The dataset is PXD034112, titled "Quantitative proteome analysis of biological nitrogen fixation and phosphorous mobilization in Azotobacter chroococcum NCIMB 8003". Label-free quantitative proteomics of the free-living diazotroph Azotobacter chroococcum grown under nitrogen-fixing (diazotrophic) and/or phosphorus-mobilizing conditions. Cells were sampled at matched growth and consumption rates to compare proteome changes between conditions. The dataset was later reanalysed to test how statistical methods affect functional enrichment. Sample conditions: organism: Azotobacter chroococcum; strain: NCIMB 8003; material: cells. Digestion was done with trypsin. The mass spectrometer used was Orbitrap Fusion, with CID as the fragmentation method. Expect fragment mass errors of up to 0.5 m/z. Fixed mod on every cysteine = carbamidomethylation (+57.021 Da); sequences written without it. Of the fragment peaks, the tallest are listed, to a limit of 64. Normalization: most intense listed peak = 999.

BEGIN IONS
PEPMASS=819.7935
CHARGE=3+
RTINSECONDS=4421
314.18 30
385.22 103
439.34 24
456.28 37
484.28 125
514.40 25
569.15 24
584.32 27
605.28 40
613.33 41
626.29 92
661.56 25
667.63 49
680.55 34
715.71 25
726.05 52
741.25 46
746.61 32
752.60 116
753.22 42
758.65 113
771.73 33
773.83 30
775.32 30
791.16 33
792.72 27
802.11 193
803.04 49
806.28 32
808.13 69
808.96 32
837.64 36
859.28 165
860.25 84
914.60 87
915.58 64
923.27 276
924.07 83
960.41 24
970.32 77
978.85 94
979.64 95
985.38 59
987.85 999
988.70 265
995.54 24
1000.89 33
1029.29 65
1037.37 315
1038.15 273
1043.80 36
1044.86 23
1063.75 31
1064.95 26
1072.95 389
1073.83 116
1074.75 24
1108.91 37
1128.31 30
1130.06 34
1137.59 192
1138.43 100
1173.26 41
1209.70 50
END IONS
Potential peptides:
1) ALEAVEQNGIVFIDEIDKVAKR [0.90]
Mass error: +12.7 ppm; Matched intensity: 51%; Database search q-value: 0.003; Order taken from the database: A1-L2, G9-V11, F12-R22
Identified fragments:
- 667.63: y11(2+)
- 802.11: y14(2+)
- 859.28: y15(2+)
- 923.27: y16(2+)
- 987.85: y17(2+)
- 1037.37: y18(2+)
- 1072.95: y19(2+)
- 1137.59: y20(2+)
- 758.65: y20(3+)
- 314.18: b3
- 385.22: b4
- 484.28: b5
- 613.33: b6